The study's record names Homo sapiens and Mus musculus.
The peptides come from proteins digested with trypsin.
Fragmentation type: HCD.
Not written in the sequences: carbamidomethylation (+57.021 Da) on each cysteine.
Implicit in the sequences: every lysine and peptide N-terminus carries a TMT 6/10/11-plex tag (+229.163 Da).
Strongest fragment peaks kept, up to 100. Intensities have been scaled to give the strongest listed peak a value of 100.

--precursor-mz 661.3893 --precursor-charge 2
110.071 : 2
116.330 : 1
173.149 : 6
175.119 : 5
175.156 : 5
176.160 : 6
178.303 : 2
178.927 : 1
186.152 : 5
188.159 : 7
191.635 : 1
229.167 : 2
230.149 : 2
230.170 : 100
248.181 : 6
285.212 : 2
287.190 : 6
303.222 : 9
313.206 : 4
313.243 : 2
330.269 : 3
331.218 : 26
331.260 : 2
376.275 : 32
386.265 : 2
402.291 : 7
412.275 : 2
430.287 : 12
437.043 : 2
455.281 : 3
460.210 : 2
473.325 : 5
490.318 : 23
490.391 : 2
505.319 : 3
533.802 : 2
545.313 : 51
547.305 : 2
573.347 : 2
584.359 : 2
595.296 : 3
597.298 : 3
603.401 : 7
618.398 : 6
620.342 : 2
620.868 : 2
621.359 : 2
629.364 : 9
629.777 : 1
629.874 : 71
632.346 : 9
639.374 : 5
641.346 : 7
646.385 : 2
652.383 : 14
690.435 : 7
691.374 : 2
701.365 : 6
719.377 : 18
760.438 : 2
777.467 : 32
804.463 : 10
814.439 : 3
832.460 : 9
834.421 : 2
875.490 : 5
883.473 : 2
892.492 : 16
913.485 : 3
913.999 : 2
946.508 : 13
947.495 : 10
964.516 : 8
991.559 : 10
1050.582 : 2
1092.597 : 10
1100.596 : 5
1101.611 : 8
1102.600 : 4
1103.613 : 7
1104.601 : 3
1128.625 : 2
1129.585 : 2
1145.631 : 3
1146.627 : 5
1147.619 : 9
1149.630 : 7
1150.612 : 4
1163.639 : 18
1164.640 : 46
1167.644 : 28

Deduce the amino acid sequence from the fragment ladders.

The neutral mass calculated from the precursor m/z 661.3893 and charge 2+ is 1320.764 Da.

y fragments, read from the C-terminus, starting with one water and one proton (19.018):
y1 376.275: +357.257 = K(+229.16)
y2 490.318: +114.043 = N
y3 603.401: +113.083 = L/I
y4 690.435: +87.034 = S
y5 777.467: +87.032 = S
y6 892.492: +115.025 = D
y7 991.559: +99.067 = V
Final y -> MH+: 330.21 = T with the terminal +229.16

Start at 1.007 (a proton) and follow the b series from the N-terminus:
b1 331.218: +330.211 = T with the terminal +229.16
b2 430.287: +99.069 = V
b3 545.313: +115.026 = D
b4 632.346: +87.033 = S
b5 719.377: +87.031 = S
b6 832.460: +113.083 = L/I
b7 946.508: +114.048 = N
Spacing between the final b ion and MH+ minus water: 357.25 = K(+229.16)

Peptide matched to the spectrum: TVDSSINK, computed mass 1320.765 Da. The mass differences alone cannot distinguish L from I.

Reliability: 99%
Peak labels: intact tag 230.170, b_3 545.313, y_5 777.467, y_1 376.275, b_1 331.218, y_2 490.318, b_5 719.377, y_6 892.492, prec-H2O^2+ 652.383, b_7 946.508, b_2 430.287, y_7 991.559, a_6 804.463, a_1 303.222, b_4 632.346, b_6 832.460, y_4 690.435, y_3 603.401, a_2 402.291, b_5-H2O 701.365, b_2-H2O 412.275, y_5-NH3 760.438